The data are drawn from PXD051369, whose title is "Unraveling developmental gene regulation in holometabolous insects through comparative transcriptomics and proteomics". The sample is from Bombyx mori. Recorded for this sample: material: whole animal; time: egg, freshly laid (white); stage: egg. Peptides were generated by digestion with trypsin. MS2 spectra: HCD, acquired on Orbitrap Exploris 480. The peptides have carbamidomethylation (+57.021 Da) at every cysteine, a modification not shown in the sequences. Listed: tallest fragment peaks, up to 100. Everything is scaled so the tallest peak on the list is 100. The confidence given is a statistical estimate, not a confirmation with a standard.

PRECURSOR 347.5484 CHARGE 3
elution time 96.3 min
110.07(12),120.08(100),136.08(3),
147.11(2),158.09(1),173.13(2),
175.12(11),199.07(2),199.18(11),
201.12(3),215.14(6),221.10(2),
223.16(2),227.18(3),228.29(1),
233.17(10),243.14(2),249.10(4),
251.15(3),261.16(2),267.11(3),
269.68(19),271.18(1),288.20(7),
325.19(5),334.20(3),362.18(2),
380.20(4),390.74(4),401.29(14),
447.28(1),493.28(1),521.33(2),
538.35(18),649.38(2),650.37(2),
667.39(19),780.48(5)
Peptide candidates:
- FLLEHLLR 0.99
Elemental formula: C50H81N13O11 | Error: +5.3 ppm | Cleavages seen: 7 of 7 | Measured neutral mass: 1039.623 Da
Marked peaks: 110.07 is Imm-H, 120.08 is Imm-F, 158.09 is y1-NH3, 175.12 is y1, 199.18 is LL-CO internal, 215.14 is LE-CO internal, 223.16 is HL-CO internal, 227.18 is LL internal, 233.17 is a2, 243.14 is LE internal, 249.10 is EH-H2O internal, 251.15 is HL internal, 261.16 is b2, 267.11 is EH internal, 269.68 is y4 2+, 271.18 is y2-NH3, 288.20 is y2, 325.19 is y5-H2O 2+, 334.20 is y5 2+, 362.18 is LEH-H2O internal, 380.20 is LEH internal, 390.74 is y6 2+, 401.29 is y3, 447.28 is y7 2+, 493.28 is LLEH internal, 521.33 is y4-NH3, 538.35 is y4, 649.38 is y5-H2O, 667.39 is y5, 780.48 is y6